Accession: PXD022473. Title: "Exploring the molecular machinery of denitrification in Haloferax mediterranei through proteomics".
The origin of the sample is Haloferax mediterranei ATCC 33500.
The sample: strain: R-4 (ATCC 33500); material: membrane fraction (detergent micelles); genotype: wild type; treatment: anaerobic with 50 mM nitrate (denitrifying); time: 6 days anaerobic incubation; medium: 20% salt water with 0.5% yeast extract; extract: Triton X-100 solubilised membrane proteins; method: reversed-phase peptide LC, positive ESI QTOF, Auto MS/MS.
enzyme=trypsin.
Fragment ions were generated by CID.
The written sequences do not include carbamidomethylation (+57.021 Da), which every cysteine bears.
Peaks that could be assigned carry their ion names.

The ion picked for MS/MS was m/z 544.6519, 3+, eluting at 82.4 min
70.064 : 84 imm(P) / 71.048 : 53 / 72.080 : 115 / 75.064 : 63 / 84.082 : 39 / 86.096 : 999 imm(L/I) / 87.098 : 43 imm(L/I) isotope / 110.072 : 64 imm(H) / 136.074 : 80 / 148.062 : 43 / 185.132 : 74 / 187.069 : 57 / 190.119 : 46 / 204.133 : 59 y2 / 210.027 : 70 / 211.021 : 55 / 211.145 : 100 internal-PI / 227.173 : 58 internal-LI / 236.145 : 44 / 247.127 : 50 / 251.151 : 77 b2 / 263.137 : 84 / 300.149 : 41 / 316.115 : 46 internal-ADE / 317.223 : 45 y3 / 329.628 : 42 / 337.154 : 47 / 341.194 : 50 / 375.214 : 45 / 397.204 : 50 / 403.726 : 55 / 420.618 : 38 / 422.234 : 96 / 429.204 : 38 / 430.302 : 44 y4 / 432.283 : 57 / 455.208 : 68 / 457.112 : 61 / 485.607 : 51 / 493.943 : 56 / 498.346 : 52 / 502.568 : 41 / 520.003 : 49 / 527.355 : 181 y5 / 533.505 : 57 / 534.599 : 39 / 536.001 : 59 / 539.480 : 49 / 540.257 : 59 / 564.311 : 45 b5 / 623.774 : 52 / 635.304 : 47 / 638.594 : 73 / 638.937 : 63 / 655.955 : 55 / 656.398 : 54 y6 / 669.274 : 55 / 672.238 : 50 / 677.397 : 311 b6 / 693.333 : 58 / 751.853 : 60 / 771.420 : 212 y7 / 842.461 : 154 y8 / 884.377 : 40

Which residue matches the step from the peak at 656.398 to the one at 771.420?
A difference of 115.022 is observed; it matches aspartate (D), residue mass 115.027.

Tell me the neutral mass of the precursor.
Multiplying (m/z − 1.00728) by 3 gives a neutral mass of 1630.934 Da.

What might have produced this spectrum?
LHALELIADEPIIGK - 99%

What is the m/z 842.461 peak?
At m/z 842.461 the ion is y8, which denotes the last 8 residues (ADEPIIGK), charge 1+.

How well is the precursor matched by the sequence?
Error +2.7 ppm vs. calculated m/z 544.6504.